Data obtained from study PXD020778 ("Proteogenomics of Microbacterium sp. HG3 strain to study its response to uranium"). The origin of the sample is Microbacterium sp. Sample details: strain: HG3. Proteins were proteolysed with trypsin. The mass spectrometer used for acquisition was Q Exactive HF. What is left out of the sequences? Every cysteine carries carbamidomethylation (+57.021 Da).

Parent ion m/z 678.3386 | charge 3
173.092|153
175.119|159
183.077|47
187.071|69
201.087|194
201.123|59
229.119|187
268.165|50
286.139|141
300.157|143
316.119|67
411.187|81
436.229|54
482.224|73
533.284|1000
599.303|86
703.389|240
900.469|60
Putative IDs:
1. EAIDAVIDLENM[+15.9949]GLPFNR [highly likely, 90%]
Calculated monoisotopic mass: 2031.9935 Da | Cleavages seen: 6 of 17 | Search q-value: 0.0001
Identified fragments: 175.12 y1; 436.23 y3; 533.28 y4; 703.39 y6; 201.09 b2; 599.30 b6; 900.47 y8-CH4SO; 183.08 b2-H2O; 411.19 b4-H2O; 482.22 b5-H2O; 173.09 a2; 187.07 DA internal; 201.12 ID-CO internal; 229.12 ID internal; 268.17 GLP internal; 286.14 DAV internal; 300.16 AID internal